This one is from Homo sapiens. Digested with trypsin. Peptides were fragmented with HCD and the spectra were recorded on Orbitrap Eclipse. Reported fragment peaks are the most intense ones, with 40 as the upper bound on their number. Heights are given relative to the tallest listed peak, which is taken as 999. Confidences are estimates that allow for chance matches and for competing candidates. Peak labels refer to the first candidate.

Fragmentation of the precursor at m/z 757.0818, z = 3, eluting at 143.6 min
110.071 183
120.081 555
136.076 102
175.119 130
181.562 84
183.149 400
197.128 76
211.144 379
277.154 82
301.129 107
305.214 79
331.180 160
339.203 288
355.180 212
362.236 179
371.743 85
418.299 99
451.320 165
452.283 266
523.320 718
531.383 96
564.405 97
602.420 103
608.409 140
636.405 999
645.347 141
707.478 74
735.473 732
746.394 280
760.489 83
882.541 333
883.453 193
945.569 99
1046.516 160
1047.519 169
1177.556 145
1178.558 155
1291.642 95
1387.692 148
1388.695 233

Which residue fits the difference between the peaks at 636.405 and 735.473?
Difference 99.068, in line with valine (V) (residue mass 99.068).

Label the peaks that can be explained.
110.071 is imm H, 120.081 is imm F, 136.076 is imm Y, 175.119 is y1, 183.149 is internal PL-CO, 211.144 is internal PL, 301.129 is internal YH, 305.214 is whole tag, 452.283 is b1, 523.320 is b2, 608.409 is a3, 636.405 is b3, 645.347 is y5, 707.478 is a4, 735.473 is b4, 746.394 is y6, 882.541 is b5, 883.453 is y7, 1046.516 is y8, 1047.519 is y8 isotope, 1177.556 is y9, 1178.558 is y9 isotope, 1387.692 is y11, 1388.695 is y11 isotope

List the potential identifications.
(+304.21)-FALVFPLMYHTWNGIR
Probability correct: 0.99

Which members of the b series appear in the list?
b1, b2, b3, b4 and b5.

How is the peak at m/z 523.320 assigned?
You are looking at b2 at m/z 523.320, which corresponds to the first 2 residues (FA), charge 1+.

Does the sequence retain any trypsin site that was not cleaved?
Zero missed sites.

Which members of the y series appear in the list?
y1, y5, y6, y7, y8, y9 and y11.